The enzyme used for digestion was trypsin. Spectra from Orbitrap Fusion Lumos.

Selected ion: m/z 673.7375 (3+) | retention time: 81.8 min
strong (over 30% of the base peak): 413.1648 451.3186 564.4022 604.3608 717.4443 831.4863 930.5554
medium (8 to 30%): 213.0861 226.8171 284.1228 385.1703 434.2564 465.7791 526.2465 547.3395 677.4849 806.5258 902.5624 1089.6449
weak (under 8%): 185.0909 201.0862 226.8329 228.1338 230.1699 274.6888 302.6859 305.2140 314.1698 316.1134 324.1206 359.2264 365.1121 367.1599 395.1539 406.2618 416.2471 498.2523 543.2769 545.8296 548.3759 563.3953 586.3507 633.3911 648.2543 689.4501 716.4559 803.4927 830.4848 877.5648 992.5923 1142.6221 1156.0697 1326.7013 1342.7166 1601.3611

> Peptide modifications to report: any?
Yes. On the peptide: a TMTpro tag on the N-terminus and a TMTpro tag on K13.

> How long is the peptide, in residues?
The peptide is 13 residues long.

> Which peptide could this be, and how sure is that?
[+304.2071]-ELGLNVPDAEIIK[+304.2071]
How sure: 99%

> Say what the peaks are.
- 185.0909: internal PD-CO
- 201.0862: internal AE
- 213.0861: internal PD
- 228.1338: internal LN
- 284.1228: internal PDA
- 305.2140: intact tag
- 314.1698: internal AEI
- 316.1134: internal DAE
- 406.2618: a1
- 413.1648: internal PDAE
- 434.2564: b1
- 451.3186: y1
- 526.2465: internal PDAEI
- 547.3395: b2
- 564.4022: y2
- 586.3507: b3-H2O
- 604.3608: b3
- 677.4849: y3
- 689.4501: a4
- 717.4443: b4
- 803.4927: a5
- 806.5258: y4
- 831.4863: b5
- 877.5648: y5
- 902.5624: a6
- 930.5554: b6
- 992.5923: y6
- 1089.6449: y7
- 1342.7166: b10